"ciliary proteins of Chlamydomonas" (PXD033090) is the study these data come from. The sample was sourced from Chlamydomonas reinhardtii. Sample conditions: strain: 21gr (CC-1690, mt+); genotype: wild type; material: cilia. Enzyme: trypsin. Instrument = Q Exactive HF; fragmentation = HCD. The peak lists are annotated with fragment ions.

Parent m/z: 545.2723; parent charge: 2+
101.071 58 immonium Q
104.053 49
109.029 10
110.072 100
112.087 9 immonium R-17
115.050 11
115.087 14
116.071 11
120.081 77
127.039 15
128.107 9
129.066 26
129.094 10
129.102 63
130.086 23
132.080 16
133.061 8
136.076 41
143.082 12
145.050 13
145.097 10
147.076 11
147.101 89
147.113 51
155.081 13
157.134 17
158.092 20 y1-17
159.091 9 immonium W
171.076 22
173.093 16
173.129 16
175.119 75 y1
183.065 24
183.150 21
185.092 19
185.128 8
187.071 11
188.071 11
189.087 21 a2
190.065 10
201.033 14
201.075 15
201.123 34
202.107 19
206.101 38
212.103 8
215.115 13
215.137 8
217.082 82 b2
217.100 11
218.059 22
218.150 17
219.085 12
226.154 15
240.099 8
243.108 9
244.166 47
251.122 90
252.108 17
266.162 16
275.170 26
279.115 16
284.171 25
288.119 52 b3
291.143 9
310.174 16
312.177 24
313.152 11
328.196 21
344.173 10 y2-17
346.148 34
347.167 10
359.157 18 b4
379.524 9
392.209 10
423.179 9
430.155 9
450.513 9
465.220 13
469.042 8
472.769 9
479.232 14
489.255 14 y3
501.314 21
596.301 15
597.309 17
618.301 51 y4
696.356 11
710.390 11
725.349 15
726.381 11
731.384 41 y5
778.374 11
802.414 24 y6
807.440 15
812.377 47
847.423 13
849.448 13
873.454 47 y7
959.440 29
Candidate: TDAAIEQWR
Conf.: 99%
Modifications: none; Calculated monoisotopic mass: 1088.5251 Da; Error: +4.6 ppm; Intensity explained: 23%; Bond coverage: 6 of 8; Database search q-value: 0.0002; Protein: Uncharacterized protein (CHLRE_15g636600v5, A0A2K3CWI5); Organism: Chlamydomonas reinhardtii; Residues the ladder does not order: T1-D2, Q7-W8